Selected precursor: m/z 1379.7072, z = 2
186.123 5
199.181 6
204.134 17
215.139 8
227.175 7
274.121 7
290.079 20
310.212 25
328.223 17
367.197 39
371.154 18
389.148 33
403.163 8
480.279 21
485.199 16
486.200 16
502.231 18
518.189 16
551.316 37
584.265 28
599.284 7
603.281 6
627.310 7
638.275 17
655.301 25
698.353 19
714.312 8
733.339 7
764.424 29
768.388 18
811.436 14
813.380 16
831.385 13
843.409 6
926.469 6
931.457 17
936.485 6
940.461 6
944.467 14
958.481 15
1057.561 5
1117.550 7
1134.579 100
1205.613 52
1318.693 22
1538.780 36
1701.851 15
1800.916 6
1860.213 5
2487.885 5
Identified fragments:
m/z 204.134: y2+
m/z 367.197: y3+
m/z 480.279: y4+
m/z 551.316: y5+
m/z 764.424: y7+
m/z 936.485: y9+
m/z 1134.579: y11+
m/z 1205.613: y12+
m/z 1318.693: y13+
m/z 1538.780: y15+
m/z 1701.851: y16+
m/z 1800.916: y17+
m/z 227.175: b2+
m/z 328.223: b3+
m/z 958.481: b8+
m/z 1057.561: b9+
m/z 186.123: y2-H2O+
m/z 1117.550: y11-NH3+
m/z 310.212: b3-H2O+
m/z 811.436: b7-H2O+
m/z 199.181: a2+
m/z 215.139: LT internal
m/z 274.121: LC[Carbamidomethyl] internal
m/z 290.079: C[Carbamidomethyl]E internal
m/z 371.154: PTGD internal
m/z 389.148: C[Carbamidomethyl]EV internal
m/z 403.163: LC[Carbamidomethyl]E internal
m/z 485.199: PTGDN internal
m/z 502.231: LC[Carbamidomethyl]EV internal
m/z 518.189: C[Carbamidomethyl]EVE internal
m/z 584.265: PTGDNV internal
Assignment: LLTLC[Carbamidomethyl]EVEVYGYLAPTGDNVALYGK - 0.99
PTMs: carbamidomethylation on C5
Calculated mass: 2757.3935 Da
Precursor mass error: +2.3 ppm
Share of listed intensity explained: 75%
Observed mass: 2757.400 Da
Order not shown by the fragments: L4-E8, G11-Y12, P15-T16, G17-D18, N19-V20, G24-K25

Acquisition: The sample was taken from Salmo salar. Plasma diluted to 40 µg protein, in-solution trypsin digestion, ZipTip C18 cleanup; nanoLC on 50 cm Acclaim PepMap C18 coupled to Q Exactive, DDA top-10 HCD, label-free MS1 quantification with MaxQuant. Sample conditions: material: blood plasma. Proteins were proteolysed with trypsin. Note that the instrument was Q Exactive.